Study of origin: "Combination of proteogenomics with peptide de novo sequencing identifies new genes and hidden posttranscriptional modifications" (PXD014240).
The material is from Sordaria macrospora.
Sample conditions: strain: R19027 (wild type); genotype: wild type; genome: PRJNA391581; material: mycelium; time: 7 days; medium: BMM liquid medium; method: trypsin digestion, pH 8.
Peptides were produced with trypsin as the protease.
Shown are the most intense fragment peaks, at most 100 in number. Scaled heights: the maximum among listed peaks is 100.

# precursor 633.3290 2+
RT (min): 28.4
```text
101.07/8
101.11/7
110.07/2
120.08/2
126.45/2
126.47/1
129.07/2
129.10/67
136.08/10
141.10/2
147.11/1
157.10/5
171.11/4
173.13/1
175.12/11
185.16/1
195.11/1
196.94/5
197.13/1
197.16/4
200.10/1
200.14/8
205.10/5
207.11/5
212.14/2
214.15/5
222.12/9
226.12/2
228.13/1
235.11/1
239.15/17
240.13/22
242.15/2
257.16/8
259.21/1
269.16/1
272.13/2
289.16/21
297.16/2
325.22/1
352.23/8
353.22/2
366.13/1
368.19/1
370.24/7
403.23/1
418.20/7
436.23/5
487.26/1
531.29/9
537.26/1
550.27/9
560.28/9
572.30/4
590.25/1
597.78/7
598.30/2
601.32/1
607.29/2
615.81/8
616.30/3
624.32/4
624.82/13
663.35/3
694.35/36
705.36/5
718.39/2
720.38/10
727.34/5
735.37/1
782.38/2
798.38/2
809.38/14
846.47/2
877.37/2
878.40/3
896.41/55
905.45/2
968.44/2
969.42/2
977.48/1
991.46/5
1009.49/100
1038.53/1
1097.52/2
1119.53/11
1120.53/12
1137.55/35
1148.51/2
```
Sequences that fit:
#1 KQLSDYLENR - 0.99
Modified residues: none; Calculated monoisotopic mass: 1264.6412 Da; Mass error: +1.8 ppm; Explained intensity: 65%; Bonds covered: 9 of 9; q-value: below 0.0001; Species: Sordaria macrospora
Identified fragments: 101.07 [immonium Q]; 101.11 [a1]; 136.08 [immonium Y]; 175.12 [y1]; 214.15 [int QL-CO]; 239.15 [b2-H2O]; 240.13 [b2-NH3]; 242.15 [int QL]; 257.16 [b2]; 272.13 [y2-NH3]; 289.16 [y2]; 352.23 [b3-H2O]; 353.22 [b3-NH3]; 366.13 [int SDY]; 370.24 [b3]; 418.20 [y3]; 531.29 [y4]; 560.28 [y9-H2O(2+)]; 572.30 [b5]; 624.32 [parent-H2O(2+)]; 624.82 [parent-NH3(2+)]; 694.35 [y5]; 735.37 [b6]; 809.38 [y6]; 878.40 [y7-H2O]; 896.41 [y7]; 1009.49 [y8]; 1119.53 [y9-H2O]; 1120.53 [y9-NH3]; 1137.55 [y9]